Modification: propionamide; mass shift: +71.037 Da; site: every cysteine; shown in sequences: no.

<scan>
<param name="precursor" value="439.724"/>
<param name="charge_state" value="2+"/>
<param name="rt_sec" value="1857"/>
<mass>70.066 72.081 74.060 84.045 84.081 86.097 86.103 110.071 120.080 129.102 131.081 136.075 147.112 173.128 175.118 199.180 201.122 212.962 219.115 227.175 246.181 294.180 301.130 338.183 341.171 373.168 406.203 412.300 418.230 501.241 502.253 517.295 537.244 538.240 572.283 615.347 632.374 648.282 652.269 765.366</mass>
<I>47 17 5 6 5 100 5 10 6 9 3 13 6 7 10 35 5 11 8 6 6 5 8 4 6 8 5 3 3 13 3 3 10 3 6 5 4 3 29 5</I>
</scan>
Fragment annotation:
175.118  y1+
537.244  y4+
652.269  y5+
227.175  b2+
199.180  a2+
74.060  immonium T
86.097  immonium L/I
Peptide call: ILDTCSR (about even, 45%); else LLDTCSR (about even, 45%)
I/L variants: identical fragment masses.

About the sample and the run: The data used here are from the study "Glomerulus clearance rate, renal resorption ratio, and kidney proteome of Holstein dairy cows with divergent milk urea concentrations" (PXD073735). The specimen is from Bos taurus. Experimental condition: strain: German Holstein; material: kidney cortex and medulla; medium: total mixed ration, 15% crude protein. For digestion, trypsin was used. MS instrument: Q Exactive HF.